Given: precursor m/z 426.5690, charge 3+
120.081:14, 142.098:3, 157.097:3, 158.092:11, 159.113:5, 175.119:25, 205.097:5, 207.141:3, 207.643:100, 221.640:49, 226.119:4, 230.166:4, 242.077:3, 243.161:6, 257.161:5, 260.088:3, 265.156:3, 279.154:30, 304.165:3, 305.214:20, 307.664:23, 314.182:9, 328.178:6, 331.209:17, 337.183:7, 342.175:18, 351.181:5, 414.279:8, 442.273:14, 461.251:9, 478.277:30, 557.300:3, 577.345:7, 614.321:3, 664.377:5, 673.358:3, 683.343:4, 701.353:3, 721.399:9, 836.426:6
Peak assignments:
175.119 y1
331.209 y3
478.277 y4
577.345 y5
664.377 y6
721.399 y7
836.426 y8
442.273 b1
221.640 b1²⁺
557.300 b2
279.154 b2²⁺
614.321 b3
307.664 b3²⁺
701.353 b4
351.181 b4²⁺
158.092 y1-NH3
257.161 y2-NH3
314.182 y3-NH3
461.251 y4-NH3
683.343 b4-H2O
342.175 b4-H2O²⁺
414.279 a1
673.358 a4
157.097 internal GV
205.097 internal FG
242.077 internal DGS-H2O
260.088 internal DGS
304.165 internal VFG
120.081 imm F
305.214 cleaved tag
Peptide: [TMTpro]-HDGSVFGVR
Confidence: almost certain, 99%
Theoretical neutral mass: 1276.6849 Da; Share of listed intensity explained: 72%; Backbone bonds with an ion: 7 of 8; Protein: Similar to CLIP-170-related protein (Predicted) (Clip3, A6J9W1); Residues: 457-465; Protein's organism: Rattus norvegicus

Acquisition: Sample species: Rattus norvegicus. Digest: trypsin. Acquisition: HCD on Orbitrap Fusion.